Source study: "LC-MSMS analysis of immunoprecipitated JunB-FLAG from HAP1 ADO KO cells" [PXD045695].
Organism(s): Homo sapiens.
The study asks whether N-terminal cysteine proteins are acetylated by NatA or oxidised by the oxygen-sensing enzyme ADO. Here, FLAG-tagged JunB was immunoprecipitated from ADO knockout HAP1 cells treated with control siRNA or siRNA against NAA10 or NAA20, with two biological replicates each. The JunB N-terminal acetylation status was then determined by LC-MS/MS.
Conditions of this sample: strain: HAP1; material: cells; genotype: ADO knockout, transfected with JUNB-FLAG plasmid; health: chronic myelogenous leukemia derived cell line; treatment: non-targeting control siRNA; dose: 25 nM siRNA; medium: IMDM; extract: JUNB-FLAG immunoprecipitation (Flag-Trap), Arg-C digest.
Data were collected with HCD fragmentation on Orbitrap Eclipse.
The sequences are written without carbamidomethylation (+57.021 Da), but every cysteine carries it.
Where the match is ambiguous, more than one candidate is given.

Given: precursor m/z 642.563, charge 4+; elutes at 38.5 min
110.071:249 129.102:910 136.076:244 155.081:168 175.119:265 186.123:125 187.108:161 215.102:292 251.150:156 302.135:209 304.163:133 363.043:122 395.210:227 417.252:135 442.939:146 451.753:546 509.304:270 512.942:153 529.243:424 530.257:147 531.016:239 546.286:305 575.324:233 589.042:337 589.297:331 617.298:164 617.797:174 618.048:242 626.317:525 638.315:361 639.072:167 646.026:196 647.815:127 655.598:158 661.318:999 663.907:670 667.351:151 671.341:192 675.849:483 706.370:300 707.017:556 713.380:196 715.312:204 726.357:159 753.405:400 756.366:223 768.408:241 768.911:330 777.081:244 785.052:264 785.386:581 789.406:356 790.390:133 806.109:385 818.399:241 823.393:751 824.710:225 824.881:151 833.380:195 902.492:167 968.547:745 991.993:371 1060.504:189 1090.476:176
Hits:
1. VDSFHESTEGKVGYELKDEIER (very strong)
Mods: none
Matched intensity: 52%
Cleavages seen: 16 of 21
Protein match: U4/U6 small nuclear ribonucleoprotein Prp31 (PRPF31, Q8WWY3)
Residues: 305-326
Protein's organism: Homo sapiens
Observed mass: 2566.223 Da
Residues the ladder does not order: H5-E6, T8-E9, G10-K11, G13-E15
Fragment assignments:
y5	661.318
y21(3+)	823.393
y20(3+) 13C	785.386
y18(3+)	707.017
y7(2+)	451.753
y10(2+)	626.317
y11(2+)	675.849
parent-17(4+)	638.315
y6	789.406
y20(4+)	589.042
y15(3+)	589.297
y13(2+) 13C	768.911
y4	546.286
b2	215.102
y1	175.119
y20(3+)	785.052
immonium H	110.071
immonium Y	136.076
y13(2+)	768.408
y6(2+)	395.210
b3	302.135
b6	715.312
b15(2+)	833.380
y10-17(2+)	617.797
y7	902.492
a2	187.108
y3	417.252
y2	304.163
internal GK	186.123